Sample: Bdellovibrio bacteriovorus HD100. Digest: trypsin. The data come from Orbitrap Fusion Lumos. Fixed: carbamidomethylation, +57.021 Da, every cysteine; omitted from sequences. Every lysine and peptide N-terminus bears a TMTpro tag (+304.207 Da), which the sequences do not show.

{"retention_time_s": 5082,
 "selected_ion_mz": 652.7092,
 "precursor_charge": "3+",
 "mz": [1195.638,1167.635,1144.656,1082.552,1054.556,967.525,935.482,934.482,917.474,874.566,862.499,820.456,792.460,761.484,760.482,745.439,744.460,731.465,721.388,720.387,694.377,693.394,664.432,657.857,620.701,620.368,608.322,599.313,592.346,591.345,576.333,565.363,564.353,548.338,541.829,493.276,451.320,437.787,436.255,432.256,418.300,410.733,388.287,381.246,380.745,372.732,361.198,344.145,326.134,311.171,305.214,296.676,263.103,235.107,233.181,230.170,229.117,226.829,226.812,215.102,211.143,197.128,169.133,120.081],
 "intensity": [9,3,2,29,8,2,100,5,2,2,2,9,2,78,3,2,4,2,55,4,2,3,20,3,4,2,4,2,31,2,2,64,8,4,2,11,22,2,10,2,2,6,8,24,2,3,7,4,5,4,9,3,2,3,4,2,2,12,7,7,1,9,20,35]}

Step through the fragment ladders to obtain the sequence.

A neutral mass of 1955.106 Da follows from the precursor at m/z 652.7092 with charge 3+.

From a start of water plus a proton (19.018), the y ions read from the C-terminal end:
y1 451.320: +432.302 = K(+304.21)
y2 565.363: +114.043 = N
y3 664.432: +99.069 = V
y4 761.484: +97.052 = P
y5 874.566: +113.082 = L/I
Interval from the last y ion to the full peptide (MH+): 1081.55 = residues left unassigned

b series, N-terminal residue first, counted from a proton (1.007):
b1 436.255: +435.248 = M with the terminal +304.21
b2 493.276: +57.021 = G
b3 592.346: +99.070 = V
b4 721.388: +129.042 = E
b5 820.456: +99.068 = V
b6 935.482: +115.026 = D
b7 1082.552: +147.070 = F
b8 1195.638: +113.086 = L/I

MGVEVDFLPVNK, calculated mass 1955.105 Da, is the peptide that was matched. Telling L from I takes more than these masses.

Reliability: 0.99
Labelled peaks: y1 +K (451.320), y2 +N (565.363), y3 +V (664.432), y4 +P (761.484), y4²⁺ (381.246), y5 +L (874.566), y5²⁺ (437.787), b1 +M (436.255), b2 +G (493.276), b3 +V (592.346), b4 +E (721.388), b5 +V (820.456), b6 +D (935.482), b7 +F (1082.552), b8 +L (1195.638), y2-NH3 (548.338), y4-NH3 (744.460), y4-NH3²⁺ (372.732), b6-H2O (917.474), a3 (564.353), a4 (693.394), a5 (792.460), a7 (1054.556), a8 (1167.635), int PV-CO (169.133), int PV (197.128), int LP (211.143), int VD (215.102), int VE (229.117), int DF-CO (235.107), int DF (263.103), int PVN (311.171), int EVD-H2O (326.134), int EVD (344.145), imm F (120.081), tag ion (305.214)